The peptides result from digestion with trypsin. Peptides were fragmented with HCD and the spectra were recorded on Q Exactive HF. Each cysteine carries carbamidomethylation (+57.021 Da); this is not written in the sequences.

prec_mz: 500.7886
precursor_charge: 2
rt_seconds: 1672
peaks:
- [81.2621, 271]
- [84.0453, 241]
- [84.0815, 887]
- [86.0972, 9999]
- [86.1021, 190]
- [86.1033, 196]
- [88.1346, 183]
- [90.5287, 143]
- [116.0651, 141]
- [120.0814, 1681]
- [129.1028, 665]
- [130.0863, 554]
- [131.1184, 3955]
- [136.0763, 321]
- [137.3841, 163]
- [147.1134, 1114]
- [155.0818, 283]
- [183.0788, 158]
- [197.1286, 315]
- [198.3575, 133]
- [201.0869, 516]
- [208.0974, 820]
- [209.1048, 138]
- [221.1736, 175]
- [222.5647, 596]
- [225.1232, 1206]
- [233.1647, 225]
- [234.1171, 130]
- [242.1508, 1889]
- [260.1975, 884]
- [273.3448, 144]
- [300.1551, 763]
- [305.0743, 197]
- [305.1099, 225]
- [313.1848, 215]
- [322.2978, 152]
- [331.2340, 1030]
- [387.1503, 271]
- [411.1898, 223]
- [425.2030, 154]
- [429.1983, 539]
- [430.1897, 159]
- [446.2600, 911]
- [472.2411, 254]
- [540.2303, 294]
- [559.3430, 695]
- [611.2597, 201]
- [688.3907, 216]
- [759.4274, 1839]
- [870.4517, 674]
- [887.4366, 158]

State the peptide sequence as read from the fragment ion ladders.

Neutral mass 999.563 Da (precursor m/z 500.7886, 2+).

The y ladder begins at 19.018 (water plus a proton) and is read from the C-terminus:
y1 147.1134: +128.0956 = K
y2 260.1975: +113.0841 = L/I
y3 331.2340: +71.0365 = A
y4 446.2600: +115.0260 = D
y5 559.3430: +113.0830 = L/I
y6 688.3907: +129.0477 = E
y7 759.4274: +71.0367 = A
From the final y ion to the full peptide (MH+): 241.14 = a gap consistent with L/I + Q

b series read N-terminus first; origin at a proton (1.007):
b2 242.1508: +241.1435 = a gap consistent with L/I + Q
b3 313.1848: +71.0340 = A

What the steps support is [gap 241.1435]AELDALK; they leave the rest open. L = Leu or Ile.

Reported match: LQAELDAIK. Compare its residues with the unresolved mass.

241.1435: LQ, 241.143 by calculation
Calculated mass 999.560 Da; observed 999.563 Da.

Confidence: 0.99
Labelled peaks: 84.0453 -> immonium E-H2O | 84.0815 -> immonium K-NH3 | 86.0972 -> immonium L/I | 129.1028 -> y(1)-H2O+ | 130.0863 -> y(1)-NH3+ | 147.1134 -> y(1)+ | 183.0788 -> internal-AE-H2O | 201.0869 -> internal-AE | 225.1232 -> b(2)-NH3+ | 242.1508 -> b(2)+ | 260.1975 -> y(2)+ | 300.1551 -> internal-LDA | 313.1848 -> b(3)+ | 331.2340 -> y(3)+ | 425.2030 -> b(4)-NH3+ | 429.1983 -> internal-AELD | 446.2600 -> y(4)+ | 559.3430 -> y(5)+ | 688.3907 -> y(6)+ | 759.4274 -> y(7)+ | 870.4517 -> y(8)-NH3+